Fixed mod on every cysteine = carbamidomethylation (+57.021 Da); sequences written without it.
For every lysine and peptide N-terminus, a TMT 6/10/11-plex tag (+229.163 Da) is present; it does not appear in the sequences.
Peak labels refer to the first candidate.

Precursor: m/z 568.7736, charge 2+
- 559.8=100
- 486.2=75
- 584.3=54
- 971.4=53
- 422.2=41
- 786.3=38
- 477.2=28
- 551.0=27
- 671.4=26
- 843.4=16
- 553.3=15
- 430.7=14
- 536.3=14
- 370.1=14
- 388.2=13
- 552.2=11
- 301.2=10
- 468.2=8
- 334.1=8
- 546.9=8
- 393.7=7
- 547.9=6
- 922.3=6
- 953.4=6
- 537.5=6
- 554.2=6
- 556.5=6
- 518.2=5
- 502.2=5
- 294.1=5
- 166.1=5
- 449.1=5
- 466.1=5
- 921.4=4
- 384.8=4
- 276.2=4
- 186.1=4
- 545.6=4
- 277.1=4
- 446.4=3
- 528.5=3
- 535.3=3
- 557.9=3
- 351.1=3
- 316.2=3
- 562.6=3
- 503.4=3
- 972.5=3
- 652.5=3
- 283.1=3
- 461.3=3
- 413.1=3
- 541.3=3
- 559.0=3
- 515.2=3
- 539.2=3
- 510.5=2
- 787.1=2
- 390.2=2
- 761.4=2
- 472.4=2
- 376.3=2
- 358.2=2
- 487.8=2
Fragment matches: 166.1: y1+ | 276.2: y2-H2O+ | 294.1: y2+ | 301.2: b1+ | 334.1: y3-NH3+ | 351.1: y3+ | 358.2: b2+ | 449.1: y4-NH3+ | 466.1: y4+ | 535.3: y5-H2O+ | 553.3: y5+ | 554.2: y5+ iso1 | 559.8: parent-H2O++ | 584.3: b4+ | 671.4: b5+ | 786.3: b6+ | 843.4: b7+ | 953.4: b8-H2O+ | 971.4: b8+ | 972.5: b8+ iso1
Ranked matches:
1. AGPESDGQF	near certain, 99%
PTMs: only the fixed ones | Mass error: -1.9 ppm | Backbone bonds with an ion: 7 of 8 | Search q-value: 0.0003 | Peptide ends: one end was not made by the enzyme

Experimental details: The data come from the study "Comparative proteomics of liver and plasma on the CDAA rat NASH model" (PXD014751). The sample comes from Rattus norvegicus. Conditions of this sample: strain: Han Wistar (RjHan:WI); time: 12 weeks on diet; diet: CDAA and CSAA animals mixed in one TMT plex. The protein sample was treated with trypsin for digestion. Spectra were acquired by CID fragmentation; the instrument was Orbitrap Fusion Lumos. MS2 resolution: low (0.5 m/z tolerance).